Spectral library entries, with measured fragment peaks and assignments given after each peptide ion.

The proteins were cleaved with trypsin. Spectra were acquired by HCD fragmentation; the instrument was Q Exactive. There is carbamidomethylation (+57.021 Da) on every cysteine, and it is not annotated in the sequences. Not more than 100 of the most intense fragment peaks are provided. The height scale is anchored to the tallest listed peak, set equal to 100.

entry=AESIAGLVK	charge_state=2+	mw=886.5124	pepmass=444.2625
- 63.159: 12
- 63.163: 22
- 70.066: 17
- 72.081: 34 [imm(V)]
- 74.060: 7
- 76.382: 3
- 83.061: 2
- 84.045: 6 [imm(E-H2O)]
- 84.081: 6 [imm(K-NH3)]
- 86.091: 3
- 86.097: 76 [imm(L/I)]
- 87.056: 3
- 87.079: 3
- 88.039: 3
- 91.058: 3
- 96.776: 10
- 100.087: 2
- 101.071: 16
- 102.055: 24 [imm(E)]
- 120.080: 13
- 129.102: 12 [y1-H2O]
- 130.085: 7 [y1-NH3]
- 136.075: 6
- 138.055: 2
- 143.117: 25 [internal GL-CO]
- 147.112: 16 [y1]
- 155.081: 27
- 155.117: 2
- 157.133: 8 [internal IA-CO]
- 158.091: 3
- 159.090: 2
- 171.112: 9 [internal GL]
- 173.076: 3
- 173.091: 100 [a2]
- 173.128: 22 [internal SI-CO]
- 175.118: 17
- 183.112: 3 [internal SI-H2O]
- 185.128: 5 [internal IA]
- 185.164: 9
- 187.143: 7
- 199.070: 2
- 200.139: 2
- 201.086: 61 [b2]
- 201.122: 21 [internal SI]
- 215.114: 2
- 215.138: 4
- 216.095: 2
- 229.117: 2
- 232.139: 3
- 242.149: 8 [internal IAG]
- 244.164: 2 [y5²⁺]
- 246.180: 12 [y2]
- 255.145: 2
- 260.196: 2
- 266.150: 2
- 269.124: 3
- 270.107: 8 [b3-H2O]
- 270.180: 2 [internal GLV]
- 272.170: 6
- 287.137: 12
- 288.117: 7 [b3]
- 288.202: 6
- 299.134: 2
- 313.153: 2
- 316.160: 3
- 329.181: 3 [internal SIAG]
- 341.154: 9
- 341.217: 3 [internal AGLV]
- 343.206: 7
- 345.222: 2
- 349.119: 2
- 355.196: 6
- 359.026: 21
- 383.191: 2 [b4-H2O]
- 402.207: 6
- 403.226: 2
- 413.187: 2
- 414.270: 3
- 415.655: 2
- 416.284: 15 [y4]
- 424.252: 6
- 427.191: 6
- 435.257: 3 [p-H2O²⁺]
- 435.697: 7
- 442.264: 6
- 446.270: 6
- 487.321: 45 [y5]
- 503.293: 2
- 514.343: 2
- 529.250: 2
- 533.289: 2
- 574.334: 2
- 600.405: 15 [y6]
- 659.314: 3
- 673.398: 7
- 687.435: 85 [y7]
- 760.334: 6
- 798.464: 3 [y8-H2O]
- 814.836: 2
- 816.474: 3 [y8]
$$$$
Estimated probability: 99%

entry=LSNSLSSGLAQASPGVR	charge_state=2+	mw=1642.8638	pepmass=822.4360
- 115.453: 4
- 115.509: 3
- 120.080: 3
- 125.511: 5
- 136.075: 3
- 173.128: 5 [a2]
- 175.118: 16 [y1]
- 177.102: 21
- 200.138: 17
- 201.122: 9 [b2]
- 202.082: 7 [internal SN]
- 226.117: 6
- 228.133: 6
- 242.149: 7 [internal GLA]
- 271.102: 5 [internal SNS-H2O]
- 283.139: 3
- 286.139: 3
- 289.113: 5 [internal SNS]
- 292.129: 7
- 296.195: 4
- 297.154: 5 [b3-H2O]
- 315.165: 9 [b3]
- 320.123: 34
- 339.165: 3
- 356.190: 4
- 357.176: 6
- 374.202: 6 [a4]
- 383.228: 4
- 384.186: 23 [b4-H2O]
- 385.179: 3
- 391.159: 12
- 399.168: 3
- 402.196: 20 [b4]
- 416.223: 6
- 428.260: 43 [y4]
- 452.250: 3
- 453.203: 6
- 469.277: 4
- 470.262: 6
- 471.213: 4
- 475.246: 9
- 479.260: 3
- 487.286: 10
- 497.269: 10 [b5-H2O]
- 498.263: 4
- 515.291: 35
- 539.277: 3
- 545.266: 4
- 566.292: 3
- 584.300: 5 [b6-H2O]
- 586.328: 23 [y6]
- 619.871: 5
- 655.024: 4
- 659.342: 3
- 673.323: 10
- 678.884: 3
- 687.376: 5
- 693.048: 31
- 693.387: 12
- 697.359: 3 [y7-NH3]
- 714.387: 29 [y7]
- 716.729: 12
- 717.059: 5
- 728.429: 6
- 729.348: 3
- 746.364: 3 [b8]
- 785.422: 47 [y8]
- 787.414: 3
- 792.932: 3
- 813.441: 6
- 813.931: 4
- 841.439: 4 [b9-H2O]
- 842.430: 4 [b9-NH3]
- 859.453: 5 [b9]
- 898.003: 19
- 913.463: 3 [b10-NH3]
- 915.447: 4
- 926.515: 39
- 949.485: 9
- 955.529: 38 [y10]
- 982.020: 5
- 990.546: 11
- 1030.557: 7
- 1039.070: 89
- 1042.560: 44 [y11]
- 1044.522: 5
- 1058.529: 3
- 1066.075: 4
- 1074.589: 25
- 1093.572: 4
- 1111.575: 5 [b12-H2O]
- 1115.527: 6
- 1129.590: 100 [b12]
- 1132.099: 11
- 1167.587: 4
- 1186.634: 4
- 1216.586: 5
- 1242.675: 17 [y13]
- 1329.707: 11 [y14]
- 1330.734: 4
$$$$
Estimated probability: 99%

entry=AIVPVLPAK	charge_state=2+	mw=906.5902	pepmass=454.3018
- 63.488: 4
- 69.070: 4
- 69.379: 1
- 70.066: 8 [imm(P)]
- 72.081: 19 [imm(V)]
- 74.061: 2
- 75.596: 1
- 84.045: 2
- 84.081: 4 [imm(K-NH3)]
- 86.097: 100 [imm(L/I)]
- 87.056: 1
- 101.071: 1
- 102.055: 3
- 110.071: 1
- 120.081: 4
- 129.102: 6 [y1-H2O]
- 130.086: 4 [y1-NH3]
- 136.075: 5
- 147.112: 9 [y1]
- 157.133: 26 [a2]
- 169.132: 2 [internal VP-CO]
- 173.128: 2
- 175.118: 3
- 185.128: 35 [b2]
- 187.143: 1
- 197.128: 5 [internal VP]
- 199.180: 25
- 201.123: 1 [y2-NH3]
- 215.138: 2
- 227.175: 7
- 234.144: 4
- 239.174: 2
- 240.098: 1
- 243.133: 1
- 258.107: 3
- 260.196: 3
- 284.196: 3 [b3]
- 285.124: 1
- 286.055: 2
- 310.211: 3 [internal IVP]
- 312.706: 23 [y6²⁺]
- 315.201: 20 [y3]
- 347.226: 2
- 362.239: 3 [y7²⁺]
- 371.193: 2
- 375.166: 1
- 403.161: 3
- 421.169: 3
- 423.258: 4
- 428.284: 5 [y4]
- 437.118: 1
- 527.349: 2 [y5]
- 534.257: 2
- 551.319: 3
- 624.405: 26 [y6]
- 662.348: 4
- 680.358: 22
- 723.474: 6 [y7]
- 793.441: 16
$$$$
Estimated probability: 99%

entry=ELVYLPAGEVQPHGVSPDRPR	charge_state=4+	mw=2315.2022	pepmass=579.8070
- 169.097: 14 [internal PA]
- 171.076: 9
- 173.128: 3
- 175.119: 11 [y1]
- 183.112: 4
- 183.149: 4
- 185.164: 3 [internal LV-CO]
- 187.071: 3 [internal GE]
- 197.128: 9
- 201.123: 9
- 204.134: 3
- 213.159: 3 [internal LV]
- 214.639: 5 [y3²⁺]
- 215.138: 30 [a2]
- 219.079: 15
- 225.122: 5 [b2-H2O]
- 226.118: 6 [internal QP]
- 235.143: 9 [internal VY-CO]
- 243.133: 32 [b2]
- 247.074: 5
- 249.159: 14 [internal YL-CO]
- 263.138: 11 [internal VY]
- 272.170: 5 [y2]
- 277.154: 6 [internal YL]
- 288.202: 4
- 296.195: 4
- 312.153: 4
- 324.191: 10 [b3-H2O]
- 327.128: 3
- 342.201: 15 [b3]
- 355.160: 8 [internal PAGE]
- 362.099: 3
- 376.222: 3 [internal LVY]
- 400.231: 4
- 406.198: 4
- 425.470: 10
- 425.724: 5
- 428.270: 7 [y3]
- 442.238: 3 [y8²⁺]
- 451.266: 5
- 454.226: 4 [internal EVQP]
- 459.262: 4
- 467.263: 3
- 486.750: 3
- 487.252: 9 [b4-H2O]
- 488.729: 3
- 494.273: 5
- 505.266: 7 [b4]
- 510.931: 5 [y14³⁺]
- 519.282: 5
- 534.608: 3 [y15³⁺]
- 534.946: 4 [y15³⁺ 13C]
- 557.815: 7
- 558.326: 3
- 559.295: 27 [y10²⁺]
- 560.957: 4
- 561.288: 7
- 562.269: 8
- 563.258: 5
- 566.958: 100 [y16³⁺]
- 571.245: 4
- 571.312: 3
- 573.928: 4
- 582.286: 3 [internal PAGEVQ]
- 584.292: 4
- 597.257: 5
- 604.651: 7 [y17³⁺]
- 607.336: 4
- 614.328: 9
- 614.808: 6 [y11-NH3²⁺]
- 623.325: 9 [y11²⁺]
- 624.314: 3
- 633.306: 5
- 658.383: 4
- 659.357: 4
- 672.857: 22 [y12²⁺]
- 688.872: 5
- 690.335: 3
- 704.410: 3
- 717.372: 9 [b13²⁺]
- 718.364: 3
- 729.354: 28
- 737.378: 5 [y13²⁺]
- 747.351: 4
- 753.430: 4
- 757.376: 5 [y14-NH3²⁺]
- 759.417: 3
- 765.889: 65 [y14²⁺]
- 792.890: 5 [y15-NH3²⁺]
- 801.408: 59 [y15²⁺]
- 806.403: 4
- 830.453: 6
- 841.424: 3 [y16-NH3²⁺]
- 849.934: 49 [y16²⁺]
- 875.415: 10
- 882.473: 4
- 928.434: 3
- 975.428: 3
- 976.453: 7
- 1072.533: 5
$$$$
Estimated probability: 99%

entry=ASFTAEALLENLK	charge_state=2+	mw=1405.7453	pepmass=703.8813
- 101.071: 5
- 102.055: 5 [imm(E)]
- 110.072: 4
- 120.081: 100 [imm(F)]
- 129.102: 18 [y1-H2O]
- 130.086: 4 [y1-NH3]
- 131.081: 7 [a2]
- 136.075: 15
- 143.117: 6
- 147.112: 12 [y1]
- 157.133: 7 [internal AL-CO]
- 159.076: 9 [b2]
- 159.092: 9
- 173.091: 7 [internal TA]
- 173.128: 6
- 175.118: 24
- 176.107: 4
- 183.149: 6
- 185.129: 4 [internal AL]
- 185.165: 4
- 187.107: 4
- 197.128: 4
- 199.181: 4
- 200.138: 14 [internal NL-CO]
- 201.087: 5 [internal AE]
- 201.122: 8
- 207.113: 5 [internal SF-CO]
- 214.118: 15
- 215.048: 4
- 215.138: 4
- 221.128: 11 [internal FT-CO]
- 228.134: 10 [internal NL]
- 229.119: 4
- 231.114: 6 [internal FT-H2O]
- 232.074: 5
- 235.107: 7 [internal SF]
- 244.093: 5 [internal EN]
- 249.122: 12 [internal FT]
- 260.196: 6 [y2]
- 261.971: 6
- 272.124: 5 [internal AEA]
- 288.133: 20 [b3-H2O]
- 290.144: 18
- 295.141: 4
- 302.147: 4
- 306.144: 5 [b3]
- 318.145: 8 [internal SFT-H2O]
- 327.201: 12
- 336.155: 5 [internal SFT]
- 343.162: 5
- 357.178: 4 [internal LEN]
- 361.041: 4
- 361.186: 4
- 362.172: 4
- 371.173: 4
- 373.176: 4
- 374.242: 18 [y3]
- 389.180: 17 [b4-H2O]
- 407.190: 12 [b4]
- 440.285: 8
- 442.204: 6
- 460.218: 9 [b5-H2O]
- 468.245: 4
- 478.229: 4 [b5]
- 485.271: 5 [y4-H2O]
- 501.231: 3
- 503.280: 27 [y4]
- 515.258: 6
- 531.287: 4
- 544.319: 9
- 571.317: 4
- 589.260: 7 [b6-H2O]
- 615.839: 6 [y11-H2O²⁺]
- 616.364: 33 [y5]
- 659.356: 6 [y12-H2O²⁺]
- 678.312: 4 [b7]
- 684.391: 4
- 686.355: 5
- 693.868: 9
- 717.387: 5
- 729.448: 26 [y6]
- 742.376: 7
- 771.432: 5
- 773.384: 4 [b8-H2O]
- 800.484: 37 [y7]
- 855.468: 11
- 859.443: 4
- 900.476: 6
- 911.511: 4 [y8-H2O]
- 929.526: 46 [y8]
- 968.543: 8
- 974.461: 4
- 1000.563: 45 [y9]
- 1035.514: 4
- 1081.629: 11
- 1101.611: 31 [y10]
- 1128.564: 4
- 1143.558: 4
- 1244.606: 4
- 1251.732: 3
$$$$
Estimated probability: 99%